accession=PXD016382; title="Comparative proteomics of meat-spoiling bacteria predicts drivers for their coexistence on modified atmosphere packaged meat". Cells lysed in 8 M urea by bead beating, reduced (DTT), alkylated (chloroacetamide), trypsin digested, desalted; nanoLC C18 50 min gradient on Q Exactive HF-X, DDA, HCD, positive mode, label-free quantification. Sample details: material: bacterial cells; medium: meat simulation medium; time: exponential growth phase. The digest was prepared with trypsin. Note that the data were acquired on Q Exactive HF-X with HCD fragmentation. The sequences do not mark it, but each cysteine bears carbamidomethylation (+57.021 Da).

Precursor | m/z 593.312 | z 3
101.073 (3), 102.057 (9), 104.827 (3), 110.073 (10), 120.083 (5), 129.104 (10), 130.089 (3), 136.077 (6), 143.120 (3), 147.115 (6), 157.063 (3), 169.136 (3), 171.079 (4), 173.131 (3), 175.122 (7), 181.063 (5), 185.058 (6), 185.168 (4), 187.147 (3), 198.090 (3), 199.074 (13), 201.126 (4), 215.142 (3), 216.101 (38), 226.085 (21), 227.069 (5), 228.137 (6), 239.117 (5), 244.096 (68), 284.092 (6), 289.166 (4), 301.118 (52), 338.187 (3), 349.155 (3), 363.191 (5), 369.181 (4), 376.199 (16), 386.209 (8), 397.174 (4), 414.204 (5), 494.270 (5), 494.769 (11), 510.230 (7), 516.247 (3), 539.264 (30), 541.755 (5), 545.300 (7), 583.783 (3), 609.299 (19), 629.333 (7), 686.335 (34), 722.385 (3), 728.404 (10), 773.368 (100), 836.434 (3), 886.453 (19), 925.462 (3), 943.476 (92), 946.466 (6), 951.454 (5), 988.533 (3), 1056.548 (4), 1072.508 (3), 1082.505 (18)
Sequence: GSQDKIVVDNIVM(+15.99)SEK, 0.90
Cleavages seen: 10 of 15
Source protein: FMN-binding protein (MX635_08755, A0AAW8RBX1)
Residues: 295-310
Protein's organism: Carnobacterium divergens
Ion assignments: immonium Q at 101.073; immonium E at 102.057; y1-H2O at 129.104; y1-NH3 at 130.089; y1 at 147.115; y3 at 363.191; y4 at 510.230; b5 at 516.247; y5-CH4SO at 545.300; y5 at 609.299; b6 at 629.333; y6 at 722.385; b7 at 728.404; y7 at 836.434; y8 at 951.454; b10 at 1056.548
Likely interfering peptide: NEGLSFYSNR [z=2] - y1 at 175.122; b2 at 244.096; y2 at 289.166; b3 at 301.118; y3 at 376.199; b4 at 414.204; y4 at 539.264; y5 at 686.335; y6 at 773.368; y7 at 886.453; y8 at 943.476